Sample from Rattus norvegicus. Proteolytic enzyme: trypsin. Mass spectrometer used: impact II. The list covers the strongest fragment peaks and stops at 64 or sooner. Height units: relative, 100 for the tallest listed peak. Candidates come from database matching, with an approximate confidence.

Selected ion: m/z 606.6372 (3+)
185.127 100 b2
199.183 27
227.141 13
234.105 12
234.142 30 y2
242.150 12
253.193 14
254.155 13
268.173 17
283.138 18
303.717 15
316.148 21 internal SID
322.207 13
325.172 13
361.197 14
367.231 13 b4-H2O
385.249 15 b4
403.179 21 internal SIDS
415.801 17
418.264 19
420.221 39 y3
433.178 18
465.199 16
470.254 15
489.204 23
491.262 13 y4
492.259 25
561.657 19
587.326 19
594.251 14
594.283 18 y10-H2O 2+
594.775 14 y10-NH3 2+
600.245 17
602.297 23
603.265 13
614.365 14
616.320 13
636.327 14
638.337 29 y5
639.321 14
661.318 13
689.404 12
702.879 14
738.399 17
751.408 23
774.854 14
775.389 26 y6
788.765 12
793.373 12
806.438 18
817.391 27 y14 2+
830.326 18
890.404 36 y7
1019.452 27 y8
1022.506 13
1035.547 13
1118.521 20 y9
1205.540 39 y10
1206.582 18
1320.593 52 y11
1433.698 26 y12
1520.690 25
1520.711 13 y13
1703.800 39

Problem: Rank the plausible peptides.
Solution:
- IALSIDSVEDHFAWSK, probability 0.99

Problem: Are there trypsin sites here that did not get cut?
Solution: Count: 0.

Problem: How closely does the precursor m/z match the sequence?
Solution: The calculated m/z is 606.6405, so the error is -5.4 ppm.

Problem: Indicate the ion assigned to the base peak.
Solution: m/z 185.127 is due to b2, that is, the first 2 residues (IA), charge 1+.